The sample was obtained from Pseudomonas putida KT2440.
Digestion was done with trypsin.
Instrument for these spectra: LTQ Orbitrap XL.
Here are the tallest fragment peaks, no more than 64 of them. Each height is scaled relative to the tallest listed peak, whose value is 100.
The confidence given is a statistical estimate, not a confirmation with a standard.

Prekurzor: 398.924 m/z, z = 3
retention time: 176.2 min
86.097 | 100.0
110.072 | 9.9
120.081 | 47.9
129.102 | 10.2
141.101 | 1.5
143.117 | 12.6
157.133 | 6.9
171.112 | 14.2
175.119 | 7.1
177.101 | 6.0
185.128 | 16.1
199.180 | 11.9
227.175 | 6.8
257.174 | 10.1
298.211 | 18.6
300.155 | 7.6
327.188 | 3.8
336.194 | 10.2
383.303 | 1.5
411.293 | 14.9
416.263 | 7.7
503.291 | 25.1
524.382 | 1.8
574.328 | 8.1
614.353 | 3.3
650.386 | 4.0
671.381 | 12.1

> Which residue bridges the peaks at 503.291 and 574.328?
The observed gap, 71.037, agrees with the residue mass of alanine (A), 71.037.

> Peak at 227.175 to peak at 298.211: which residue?
The gap equals 71.036 and corresponds to alanine (A), which has a residue mass of 71.037.

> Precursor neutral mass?
Result 1193.750 Da; calc: (m/z − 1.00728) × 3.

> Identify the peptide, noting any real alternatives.
- LLALLPASGLAR [0.99]

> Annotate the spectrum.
{"imm(L/I)": 86.097, "y5": 503.291, "b3": 298.211, "internal-LA": 185.128, "b4": 411.293, "internal-GL": 171.112, "internal-GL-CO": 143.117, "y7": 671.381, "a2": 199.180, "y7^2": 336.194, "y6": 574.328, "y4": 416.263, "y1": 175.119, "internal-LA-CO": 157.133, "b2": 227.175, "y7-H2O^2": 327.188, "b5": 524.382, "a4": 383.303}

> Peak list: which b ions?
b2, b3, b4 and b5.

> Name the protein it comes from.
Uncharacterized protein (PP_5658, A0A140FWK7), residues 136 to 147.

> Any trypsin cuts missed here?
No missed cleavages.

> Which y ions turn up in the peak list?
y1, y4, y5, y6 and y7.